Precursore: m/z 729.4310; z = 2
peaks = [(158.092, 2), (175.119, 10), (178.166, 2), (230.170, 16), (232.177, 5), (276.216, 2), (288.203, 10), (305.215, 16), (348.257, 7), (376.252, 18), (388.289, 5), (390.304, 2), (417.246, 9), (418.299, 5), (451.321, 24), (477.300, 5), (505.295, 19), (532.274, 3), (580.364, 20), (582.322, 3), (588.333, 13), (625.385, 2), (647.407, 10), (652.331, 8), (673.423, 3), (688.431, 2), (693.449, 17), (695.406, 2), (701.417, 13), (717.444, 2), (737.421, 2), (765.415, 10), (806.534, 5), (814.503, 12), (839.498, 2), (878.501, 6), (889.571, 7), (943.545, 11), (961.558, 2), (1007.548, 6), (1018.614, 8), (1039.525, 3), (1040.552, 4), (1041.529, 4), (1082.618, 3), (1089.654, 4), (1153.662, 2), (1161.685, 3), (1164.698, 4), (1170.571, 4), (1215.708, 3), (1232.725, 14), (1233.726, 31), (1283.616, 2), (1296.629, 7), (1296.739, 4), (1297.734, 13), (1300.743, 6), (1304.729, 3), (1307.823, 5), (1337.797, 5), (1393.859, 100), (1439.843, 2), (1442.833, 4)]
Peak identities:
451.321  y1
580.364  y2
693.449  y3
806.534  y4
1082.618  y6
376.252  b1
505.295  b2
652.331  b3
765.415  b4
878.501  b5
1007.548  b6
889.571  y5-CH4SO
1018.614  y6-CH4SO
588.333  b3-CH4SO
701.417  b4-CH4SO
814.503  b5-CH4SO
943.545  b6-CH4SO
348.257  a1
477.300  a2
737.421  a4
305.215  intact tag
Possible sequences:
* [+304.2071]-AEM[+15.9949]IIEK[+304.2071] (confident)
Precursor error: +1.2 ppm
Intensity explained: 41%
Backbone bonds with an ion: 6 of 6
Taxon: Mus musculus
Precursor neutral mass: 1456.847 Da

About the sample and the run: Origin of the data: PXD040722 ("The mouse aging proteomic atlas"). The sample comes from Mus musculus. Experimental condition: strain: C57BL/6J; genotype: wild type; mixed in run: ages 6, 15, 24 and 30 months. The proteins underwent trypsin digestion. The measurements were made on Orbitrap Fusion Lumos.